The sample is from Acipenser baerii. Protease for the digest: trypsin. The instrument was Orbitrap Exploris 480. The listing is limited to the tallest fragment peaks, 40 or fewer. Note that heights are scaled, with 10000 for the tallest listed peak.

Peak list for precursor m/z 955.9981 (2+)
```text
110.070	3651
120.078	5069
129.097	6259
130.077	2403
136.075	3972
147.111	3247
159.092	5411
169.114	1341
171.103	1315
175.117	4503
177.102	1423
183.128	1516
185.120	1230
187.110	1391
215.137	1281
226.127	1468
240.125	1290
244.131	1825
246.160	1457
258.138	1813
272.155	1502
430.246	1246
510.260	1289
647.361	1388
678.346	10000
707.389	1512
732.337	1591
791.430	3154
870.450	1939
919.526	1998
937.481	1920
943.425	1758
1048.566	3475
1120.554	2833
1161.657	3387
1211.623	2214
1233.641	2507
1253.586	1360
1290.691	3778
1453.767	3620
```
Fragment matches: 147.111 (y1 +K), 510.260 (y4 +SFE), 678.346 (y6 +PA), 791.430 (y7 +L), 919.526 (y8 +K), 1048.566 (y9 +E), 1161.657 (y10 +I), 1290.691 (y11 +E), 1453.767 (y12 +Y), 1120.554 (b9), 1233.641 (b10 +L), 732.337 (b6-H2O), 120.078 (imm F), 136.075 (imm Y), 159.092 (imm W)
Candidate peptides:
- LGTWYEIEKLPASFEK: firm
Theoretical neutral mass: 1909.9826 Da
Mass error: -0.5 ppm
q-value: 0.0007
Protein match: Apolipoprotein D (EOD39_8669, A0A662YZ15)
Neutral mass: 1909.982 Da
Specificity: one end was not made by the enzyme
Stretches of unproven order: L1-W4, P11-A12, S13-E15